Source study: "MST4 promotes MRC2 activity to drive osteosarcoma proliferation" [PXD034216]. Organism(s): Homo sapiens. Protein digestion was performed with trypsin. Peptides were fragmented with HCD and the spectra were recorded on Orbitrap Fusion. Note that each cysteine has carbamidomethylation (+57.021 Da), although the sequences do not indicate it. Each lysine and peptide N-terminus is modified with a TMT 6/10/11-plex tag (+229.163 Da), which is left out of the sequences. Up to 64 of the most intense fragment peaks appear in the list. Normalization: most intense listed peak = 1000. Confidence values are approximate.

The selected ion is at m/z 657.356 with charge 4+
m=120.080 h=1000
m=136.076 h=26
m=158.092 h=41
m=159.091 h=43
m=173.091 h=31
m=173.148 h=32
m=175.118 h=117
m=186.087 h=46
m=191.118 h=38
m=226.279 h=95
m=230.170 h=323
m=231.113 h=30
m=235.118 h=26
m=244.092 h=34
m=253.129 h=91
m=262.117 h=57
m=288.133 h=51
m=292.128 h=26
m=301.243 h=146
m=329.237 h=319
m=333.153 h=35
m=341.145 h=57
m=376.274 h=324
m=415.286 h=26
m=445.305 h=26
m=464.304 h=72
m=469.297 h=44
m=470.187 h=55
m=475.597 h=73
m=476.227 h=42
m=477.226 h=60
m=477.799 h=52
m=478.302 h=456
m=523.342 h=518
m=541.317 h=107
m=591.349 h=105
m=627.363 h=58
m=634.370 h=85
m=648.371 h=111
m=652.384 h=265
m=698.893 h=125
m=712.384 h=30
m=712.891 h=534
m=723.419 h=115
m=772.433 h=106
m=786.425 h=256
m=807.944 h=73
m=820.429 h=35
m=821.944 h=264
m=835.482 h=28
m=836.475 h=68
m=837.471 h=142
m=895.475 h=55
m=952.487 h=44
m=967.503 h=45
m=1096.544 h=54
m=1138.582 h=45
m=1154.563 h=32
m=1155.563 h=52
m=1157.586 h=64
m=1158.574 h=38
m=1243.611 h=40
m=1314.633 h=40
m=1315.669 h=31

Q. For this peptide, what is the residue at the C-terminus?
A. K = lysine.

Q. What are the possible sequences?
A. VPDGKPENEFAFNAEFK (near certain)

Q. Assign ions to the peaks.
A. 120.080: imm. F, 158.092: int(NA-CO), 186.087: int(NA), 230.170: intact tag, 244.092: int(EN), 262.117: int(FN), 301.243: a1, 329.237: b1, 333.153: int(AFN), 341.145: int(PEN), 376.274: y1, 415.286: int(GK), 469.297: b5-H2O++, 470.187: int(PENE), 478.302: b5++, 523.342: y2, 541.317: b3, 591.349: b7++, 627.363: int(PDGK), 634.370: y3-H2O, 648.371: b8++, 652.384: y3, 712.891: b9++, 723.419: y4, 786.425: b10++, 820.429: y5-NH3, 821.944: b11++, 837.471: y5, 895.475: b12++, 967.503: y6-NH3

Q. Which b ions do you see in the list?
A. b1, b3, b5, b7, b8, b9, b10, b11 and b12.

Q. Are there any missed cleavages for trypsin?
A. Zero missed sites.